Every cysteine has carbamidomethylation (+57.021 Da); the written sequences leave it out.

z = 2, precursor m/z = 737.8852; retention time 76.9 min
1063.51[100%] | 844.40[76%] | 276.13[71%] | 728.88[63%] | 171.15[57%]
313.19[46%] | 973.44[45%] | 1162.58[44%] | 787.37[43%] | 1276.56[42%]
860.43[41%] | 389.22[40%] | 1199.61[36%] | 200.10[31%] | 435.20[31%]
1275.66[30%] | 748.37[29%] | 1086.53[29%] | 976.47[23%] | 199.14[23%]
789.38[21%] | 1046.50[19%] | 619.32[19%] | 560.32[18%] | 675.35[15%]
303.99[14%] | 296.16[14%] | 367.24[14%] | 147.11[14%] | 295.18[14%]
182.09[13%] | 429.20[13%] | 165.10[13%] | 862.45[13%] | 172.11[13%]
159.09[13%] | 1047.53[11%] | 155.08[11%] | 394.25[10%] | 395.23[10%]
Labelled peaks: {"147.11": "y1 +K", "435.20": "y4 +CGA", "619.32": "y6 +AI", "748.37": "y7 +E", "976.47": "y9 +DL", "1063.51": "y10 +S", "1162.58": "y11 +V", "1275.66": "y12 +L", "200.10": "b2 +QA", "313.19": "b3 +L", "182.09": "b2-H2O", "295.18": "b3-H2O", "296.16": "b3-NH3", "394.25": "b4-H2O", "395.23": "b4-NH3", "172.11": "a2", "728.88": "prec-H2O 2+"}
Hits:
* QALVSDLEAICGAK (confidence 99%)
Monoisotopic mass: 1473.7497 Da; Mass error: +4.1 ppm; Share of listed intensity explained: 43%; From protein: Tripartite motif-containing protein 3 (TRIM3, A0AAF6DM91); Species: Bos taurus; Residues the ladder does not order: Q1-A2, D6-L7, A9-I10, C11-A13
Another precursor seems to contribute: VVDDWANDGWGLK (2+, m/z 737.85): b2 199.14, b4 429.20, y5 560.32, y6 675.35, y7 789.38, y8 860.43, y9 1046.50, y11 1276.56

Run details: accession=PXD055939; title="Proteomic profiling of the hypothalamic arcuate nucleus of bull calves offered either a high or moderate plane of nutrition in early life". Organism(s): Bos taurus. Conditions of this sample: material: hypothalamic arcuate nucleus. The proteins were cleaved with trypsin. Spectra from Q Exactive HF, fragmentation method HCD.